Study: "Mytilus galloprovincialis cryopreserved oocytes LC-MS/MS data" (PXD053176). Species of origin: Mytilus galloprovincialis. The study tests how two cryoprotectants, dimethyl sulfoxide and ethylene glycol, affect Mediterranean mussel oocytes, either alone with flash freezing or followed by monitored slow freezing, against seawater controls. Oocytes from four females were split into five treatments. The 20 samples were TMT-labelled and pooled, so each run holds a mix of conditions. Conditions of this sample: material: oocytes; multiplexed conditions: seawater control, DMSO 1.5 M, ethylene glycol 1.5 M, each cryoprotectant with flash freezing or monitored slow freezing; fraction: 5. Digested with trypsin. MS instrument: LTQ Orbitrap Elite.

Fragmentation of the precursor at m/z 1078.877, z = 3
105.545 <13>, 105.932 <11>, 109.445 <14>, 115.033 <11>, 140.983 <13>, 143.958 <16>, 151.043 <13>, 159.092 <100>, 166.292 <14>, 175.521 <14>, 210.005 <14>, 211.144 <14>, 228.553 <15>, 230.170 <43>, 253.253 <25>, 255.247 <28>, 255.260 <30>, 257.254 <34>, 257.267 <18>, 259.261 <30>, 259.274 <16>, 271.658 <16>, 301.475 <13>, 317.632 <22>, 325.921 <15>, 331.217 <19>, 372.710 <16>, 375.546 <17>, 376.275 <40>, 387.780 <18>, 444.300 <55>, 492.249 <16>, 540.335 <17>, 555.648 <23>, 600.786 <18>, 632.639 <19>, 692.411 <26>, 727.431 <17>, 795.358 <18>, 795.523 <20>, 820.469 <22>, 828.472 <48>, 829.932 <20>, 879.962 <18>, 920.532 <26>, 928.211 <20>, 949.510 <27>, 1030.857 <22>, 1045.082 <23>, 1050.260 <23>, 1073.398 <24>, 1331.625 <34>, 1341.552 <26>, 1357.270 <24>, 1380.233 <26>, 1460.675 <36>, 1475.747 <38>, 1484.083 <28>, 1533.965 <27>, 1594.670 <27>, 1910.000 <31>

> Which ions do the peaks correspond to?
Imm-W = 159.092, cleaved tag = 230.170, b1 = 331.217, y1 = 376.275, b2 = 444.300, y4 = 692.411, b4 = 727.431, y5 = 820.469, b5 = 828.472, y6 = 949.510, b10 = 1460.675

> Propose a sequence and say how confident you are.
#1 [TMT6plex]-TLPWTVC[Carbamidomethyl]EDEWLPLGC[Carbamidomethyl]VEQSTQK[TMT6plex] (very strong)